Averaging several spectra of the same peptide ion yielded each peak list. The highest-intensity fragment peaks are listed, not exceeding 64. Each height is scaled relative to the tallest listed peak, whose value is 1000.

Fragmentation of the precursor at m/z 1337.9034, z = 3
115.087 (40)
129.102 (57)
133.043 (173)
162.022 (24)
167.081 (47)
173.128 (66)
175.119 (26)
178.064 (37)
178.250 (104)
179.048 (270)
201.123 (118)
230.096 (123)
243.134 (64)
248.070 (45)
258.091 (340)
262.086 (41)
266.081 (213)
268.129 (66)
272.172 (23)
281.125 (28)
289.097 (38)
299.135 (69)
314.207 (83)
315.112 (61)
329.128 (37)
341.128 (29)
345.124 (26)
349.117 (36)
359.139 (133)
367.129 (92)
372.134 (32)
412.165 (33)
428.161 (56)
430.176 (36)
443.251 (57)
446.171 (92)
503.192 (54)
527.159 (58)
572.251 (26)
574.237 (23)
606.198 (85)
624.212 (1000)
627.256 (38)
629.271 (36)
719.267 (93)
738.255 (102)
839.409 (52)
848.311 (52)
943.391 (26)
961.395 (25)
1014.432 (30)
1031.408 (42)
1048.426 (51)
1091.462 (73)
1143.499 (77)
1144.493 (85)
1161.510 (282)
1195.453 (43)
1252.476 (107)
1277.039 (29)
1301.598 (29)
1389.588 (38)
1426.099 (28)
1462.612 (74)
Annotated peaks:
* 179.048 = y1 +C(+57.02)
* 266.081 = y2 +S
* 367.129 = y3 +T
* 527.159 = y4 +C(+57.02)
* 624.212 = y5 +P
* 738.255 = y6 +N
* 1195.453 = y10
* 1252.476 = y11 +G
* 1462.612 = y13 +PI
* 1277.039 = y23^2
* 1426.099 = y26^2 +PSN
* 201.123 = b2 +SL
* 314.207 = b3 +L
* 443.251 = b4 +E
* 1048.426 = b9
* 1161.510 = b10 +L
* 248.070 = y2-18
* 349.117 = y3-18
* 606.198 = y5-18
* 1031.408 = b9-17
* 1143.499 = b10-18
* 1144.493 = b10-17
* 173.128 = a2
* 230.096 = internal PC(+57.02)-28
* 243.134 = internal LE
* 258.091 = internal PC(+57.02)
* 262.086 = internal C(+57.02)T
* 281.125 = internal PSN-18
* 299.135 = internal PSN
* 315.112 = internal GPC(+57.02)
* 329.128 = internal PC(+57.02)A
* 341.128 = internal PC(+57.02)T-18
* 359.139 = internal PC(+57.02)T
* 372.134 = internal NPC(+57.02)
* 430.176 = internal PC(+57.02)AT
* 446.171 = internal PC(+57.02)TS
* 503.192 = internal DC(+57.02)NL
* 572.251 = internal PC(+57.02)LSN
* 627.256 = internal PSNPC(+57.02)A
* 133.043 = immonium C(cam)
Sequence: SLLESEDC(+57.02)NLPSNPC(+57.02)ATTNAC(+57.02)SKPIGPC(+57.02)LSNPC(+57.02)TSC(+57.02) - 90%
Modified residues: carbamidomethylation on C8, carbamidomethylation on C15, carbamidomethylation on C21, carbamidomethylation on C28, carbamidomethylation on C33 and carbamidomethylation on C36 | Calculated mass: 4010.6883 Da | Explained intensity: 81% | Cleavages seen: 15 of 35 | Protein match: Keratin, type I cuticular Ha1 (KRT31, Q15323) | Residues the ladder does not order: S1-L2, S5-N9, P11-N13, P14-K23, P24-I25, P27-S30

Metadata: The sample originates from Homo sapiens. Fragmentation method: HCD.